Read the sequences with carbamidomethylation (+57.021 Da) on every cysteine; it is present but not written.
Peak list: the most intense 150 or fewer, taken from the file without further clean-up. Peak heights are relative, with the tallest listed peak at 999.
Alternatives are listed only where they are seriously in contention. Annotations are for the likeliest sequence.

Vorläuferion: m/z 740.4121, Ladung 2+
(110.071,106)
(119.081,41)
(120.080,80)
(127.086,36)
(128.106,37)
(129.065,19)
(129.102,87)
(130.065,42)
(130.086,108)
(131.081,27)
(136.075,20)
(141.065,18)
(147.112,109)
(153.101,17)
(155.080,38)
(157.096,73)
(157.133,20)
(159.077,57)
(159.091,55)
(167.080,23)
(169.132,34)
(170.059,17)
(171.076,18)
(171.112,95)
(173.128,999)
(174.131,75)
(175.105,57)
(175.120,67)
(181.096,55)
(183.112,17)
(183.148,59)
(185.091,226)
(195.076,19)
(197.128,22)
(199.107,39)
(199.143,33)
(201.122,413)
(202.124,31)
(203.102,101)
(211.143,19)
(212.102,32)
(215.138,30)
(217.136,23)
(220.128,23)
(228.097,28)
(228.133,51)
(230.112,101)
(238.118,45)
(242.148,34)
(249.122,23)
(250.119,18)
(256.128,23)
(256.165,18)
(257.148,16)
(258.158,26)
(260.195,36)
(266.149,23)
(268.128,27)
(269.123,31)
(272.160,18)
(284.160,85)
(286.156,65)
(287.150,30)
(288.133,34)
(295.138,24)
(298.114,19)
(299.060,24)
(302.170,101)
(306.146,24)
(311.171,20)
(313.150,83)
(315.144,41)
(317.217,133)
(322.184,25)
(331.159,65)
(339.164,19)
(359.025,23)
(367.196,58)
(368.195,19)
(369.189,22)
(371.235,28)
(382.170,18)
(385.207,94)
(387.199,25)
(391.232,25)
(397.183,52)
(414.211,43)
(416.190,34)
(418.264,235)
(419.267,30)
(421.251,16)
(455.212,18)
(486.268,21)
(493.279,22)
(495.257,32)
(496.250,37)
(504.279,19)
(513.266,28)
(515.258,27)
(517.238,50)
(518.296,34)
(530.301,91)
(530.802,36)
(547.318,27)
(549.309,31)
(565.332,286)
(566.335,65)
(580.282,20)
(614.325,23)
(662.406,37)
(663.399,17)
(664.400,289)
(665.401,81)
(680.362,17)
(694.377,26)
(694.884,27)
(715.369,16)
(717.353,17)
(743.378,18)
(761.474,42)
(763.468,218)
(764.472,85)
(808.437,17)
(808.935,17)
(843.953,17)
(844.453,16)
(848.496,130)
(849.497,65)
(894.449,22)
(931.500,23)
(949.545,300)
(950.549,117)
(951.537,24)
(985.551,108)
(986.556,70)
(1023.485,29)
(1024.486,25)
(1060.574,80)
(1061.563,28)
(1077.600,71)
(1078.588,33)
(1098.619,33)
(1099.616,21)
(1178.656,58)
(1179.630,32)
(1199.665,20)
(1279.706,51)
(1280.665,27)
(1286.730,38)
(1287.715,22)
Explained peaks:
173.128 → a2
201.122 → b2
949.545 → y8
664.400 → y6
565.332 → y5
418.264 → y4
185.091 → int(TT-H2O)
763.468 → y7
317.217 → y3
950.549 → y8 iso1
147.112 → y1
130.086 → y1-NH3
302.170 → b3
230.112 → int(TQ)
203.102 → int(TT)
171.112 → int(GL)
385.207 → b4-H2O
530.301 → y9-H2O++
129.102 → y1-H2O
284.160 → b3-H2O
764.472 → y7 iso1
313.150 → int(TTQ-H2O)
665.401 → y6 iso1
120.080 → imm. F
1060.574 → y9-NH3
174.131 → a2 iso1
1077.600 → y9
286.156 → int(WV)
566.335 → y5 iso1
331.159 → int(TTQ)
1178.656 → y10
159.091 → imm. W
1279.706 → y11
517.238 → int(TTQW)
414.211 → int(QWV)
315.144 → int(QW)
260.195 → y2
530.802 → y9-H2O++ iso1
416.190 → int(TQW)
288.133 → int(FTG-H2O)
199.143 → int(VV)
212.102 → int(TQ-H2O)
202.124 → b2 iso1
287.150 → int(QW-CO)
419.267 → y4 iso1
215.138 → int(IT)
513.266 → b5-H2O
547.318 → y5-H2O
515.258 → int(TQWV)
258.158 → int(WV-CO)
306.146 → int(FTG)
249.122 → int(FT)
197.128 → int(IT-H2O)
272.160 → int(TGL)
183.112 → b2-H2O
717.353 → b6
Matches:
1. SITTQWVVFTGLK (prob. 0.99)
Modified residues: none; Molecular formula: C70H110N16O19; Intensity explained: 66%; Backbone bonds with an ion: 11 of 12; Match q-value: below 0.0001; Protein match: Uncharacterized protein (NITMOv2_4591, A0A0K2GJ39); Species: Nitrospira moscoviensis; Observed mass: 1478.810 Da; Order taken from the database: S1-I2
Probably mixed in: TGPTSSALDTSTLHSVLQVFR (3+), giving b2 159.077, y1 175.120, b3 256.128, y2 322.184, y3 421.251, y4 549.309, y7 848.496, y8 985.551

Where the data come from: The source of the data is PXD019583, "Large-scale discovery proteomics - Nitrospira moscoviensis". Sample origin: Nitrospira moscoviensis. The sample: run type: fraction series; strain: M-1; genome: NZ_CP011801.1; material: cells; medium: NOB mineral salts medium with nitrite; setting: membrane bioreactor, steady state; extract: soluble protein fraction, high pH reversed-phase fractionated; fraction: high pH fraction 8. Digestion: trypsin. Instrument used: Q Exactive.